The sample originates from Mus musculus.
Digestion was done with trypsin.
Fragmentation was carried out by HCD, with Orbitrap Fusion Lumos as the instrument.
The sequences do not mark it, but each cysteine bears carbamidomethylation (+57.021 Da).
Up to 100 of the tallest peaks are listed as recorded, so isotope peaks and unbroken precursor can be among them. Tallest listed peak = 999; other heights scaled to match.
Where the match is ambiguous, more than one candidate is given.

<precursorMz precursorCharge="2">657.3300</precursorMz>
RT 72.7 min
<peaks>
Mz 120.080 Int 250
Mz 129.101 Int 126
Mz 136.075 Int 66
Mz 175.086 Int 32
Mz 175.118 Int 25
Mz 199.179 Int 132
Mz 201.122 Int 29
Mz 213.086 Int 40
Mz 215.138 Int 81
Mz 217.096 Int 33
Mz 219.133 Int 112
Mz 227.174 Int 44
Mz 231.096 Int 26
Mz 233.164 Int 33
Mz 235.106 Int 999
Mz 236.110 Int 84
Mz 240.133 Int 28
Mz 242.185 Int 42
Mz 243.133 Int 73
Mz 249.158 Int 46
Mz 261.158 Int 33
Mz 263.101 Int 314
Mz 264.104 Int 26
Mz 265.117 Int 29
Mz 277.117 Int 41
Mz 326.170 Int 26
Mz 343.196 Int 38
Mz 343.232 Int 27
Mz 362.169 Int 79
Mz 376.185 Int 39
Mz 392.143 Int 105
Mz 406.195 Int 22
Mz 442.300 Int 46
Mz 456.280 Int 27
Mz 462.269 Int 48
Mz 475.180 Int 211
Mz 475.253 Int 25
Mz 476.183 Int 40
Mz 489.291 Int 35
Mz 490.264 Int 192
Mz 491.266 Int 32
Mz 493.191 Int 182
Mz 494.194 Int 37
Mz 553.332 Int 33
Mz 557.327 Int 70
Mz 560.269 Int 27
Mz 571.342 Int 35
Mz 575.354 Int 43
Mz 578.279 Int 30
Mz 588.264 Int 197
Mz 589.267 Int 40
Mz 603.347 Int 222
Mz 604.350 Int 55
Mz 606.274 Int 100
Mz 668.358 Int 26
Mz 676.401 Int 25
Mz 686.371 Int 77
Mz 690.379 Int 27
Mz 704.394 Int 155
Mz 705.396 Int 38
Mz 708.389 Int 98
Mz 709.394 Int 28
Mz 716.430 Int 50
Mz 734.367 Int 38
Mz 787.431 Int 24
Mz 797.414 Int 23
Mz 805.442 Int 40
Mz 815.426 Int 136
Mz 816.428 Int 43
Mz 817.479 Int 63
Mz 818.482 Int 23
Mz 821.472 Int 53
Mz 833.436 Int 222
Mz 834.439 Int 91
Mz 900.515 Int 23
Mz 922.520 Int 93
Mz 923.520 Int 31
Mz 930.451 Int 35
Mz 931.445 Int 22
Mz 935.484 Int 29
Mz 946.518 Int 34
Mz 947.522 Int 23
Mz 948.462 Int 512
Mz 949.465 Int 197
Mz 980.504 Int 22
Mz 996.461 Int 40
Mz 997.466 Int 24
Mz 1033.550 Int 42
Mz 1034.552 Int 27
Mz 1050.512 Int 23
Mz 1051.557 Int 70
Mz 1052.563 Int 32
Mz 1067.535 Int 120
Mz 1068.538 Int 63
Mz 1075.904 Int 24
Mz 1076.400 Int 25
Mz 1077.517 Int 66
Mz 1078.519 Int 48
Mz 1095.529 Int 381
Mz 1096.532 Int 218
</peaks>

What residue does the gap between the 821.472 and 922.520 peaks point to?
Gap: 101.048 | Match: threonine (T) | Residue mass: 101.048

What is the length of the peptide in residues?
Number of residues: 11.

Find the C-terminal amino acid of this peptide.
The residue is serine (S).

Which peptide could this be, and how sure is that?
DFETLKVDFLS, 0.99

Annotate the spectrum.
235.106 is a2 | 948.462 is b8 | 1095.529 is b9 | 263.101 is b2 | 120.080 is imm(F) | 833.436 is b7 | 1096.532 is b9 isotope | 475.180 is b4-H2O | 949.465 is b8 isotope | 588.264 is b5-H2O | 490.264 is internal-KVDF | 493.191 is b4 | 815.426 is b7-H2O | 1067.535 is a9 | 219.133 is y2 | 392.143 is b3 | 606.274 is b5 | 708.389 is y6 | 922.520 is y8 | 834.439 is b7 isotope | 236.110 is a2 isotope | 215.138 is internal-TL | 362.169 is internal-VDF | 1051.557 is y9 | 1077.517 is b9-H2O | 1068.538 is a9 isotope | 821.472 is y7 | 1078.519 is b9-H2O isotope | 442.300 is internal-TLKV | 816.428 is b7-H2O isotope | 242.185 is internal-LK | 1033.550 is y9-H2O | 277.117 is internal-FE | 589.267 is b5-H2O isotope | 476.183 is b4-H2O isotope | 213.086 is internal-ET-H2O | 805.442 is a7 | 376.185 is internal-DFL | 343.196 is internal-KVD | 734.367 is b6 | 494.194 is b4 isotope | 930.451 is b8-H2O | 233.164 is internal-FL-CO | 261.158 is internal-FL | 491.266 is internal-KVDF isotope | 1052.563 is y9 isotope | 923.520 is y8 isotope | 578.279 is a5 | 201.122 is y2-H2O | 709.394 is y6 isotope | 1034.552 is y9-H2O isotope | 690.379 is y6-H2O | 343.232 is internal-TLK | 456.280 is internal-LKVD | 231.096 is internal-ET | 264.104 is b2 isotope | 475.253 is internal-VDFL